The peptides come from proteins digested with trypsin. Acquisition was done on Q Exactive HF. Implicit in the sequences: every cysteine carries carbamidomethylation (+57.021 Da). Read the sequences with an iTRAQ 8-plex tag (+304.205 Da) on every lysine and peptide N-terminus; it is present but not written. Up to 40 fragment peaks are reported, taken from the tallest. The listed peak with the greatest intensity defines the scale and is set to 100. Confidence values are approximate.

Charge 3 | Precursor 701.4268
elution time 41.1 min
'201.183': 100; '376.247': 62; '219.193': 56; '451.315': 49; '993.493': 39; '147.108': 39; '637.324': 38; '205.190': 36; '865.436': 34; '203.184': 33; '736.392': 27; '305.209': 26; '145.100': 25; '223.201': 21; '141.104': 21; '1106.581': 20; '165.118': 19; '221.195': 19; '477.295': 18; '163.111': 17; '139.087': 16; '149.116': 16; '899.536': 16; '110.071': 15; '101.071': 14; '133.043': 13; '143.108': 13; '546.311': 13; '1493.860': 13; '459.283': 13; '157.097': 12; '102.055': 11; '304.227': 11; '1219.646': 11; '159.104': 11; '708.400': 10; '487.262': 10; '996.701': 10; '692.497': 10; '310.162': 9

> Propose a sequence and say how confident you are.
1. ATCVEQILKK: confident, 99%

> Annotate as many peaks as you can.
imm. Q (101.07), imm. E (102.06), imm. C(cam) (133.04), whole tag (305.21), b1 (376.25), y1 (451.32), b2-H2O (459.28), b2 (477.30), b3 (637.32), a4 (708.40), b4 (736.39), b5 (865.44), b6 (993.49), y3 (996.70), b7 (1106.58), b8 (1219.65)

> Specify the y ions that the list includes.
y1 and y3.

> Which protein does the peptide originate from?
Serotransferrin (A0A8C2P2V7), residues 662 to 671; number of other genes with the same peptide: 2.

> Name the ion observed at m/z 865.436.
That peak, m/z 865.436, is b5: the first 5 residues (ATCVE), charge 1+.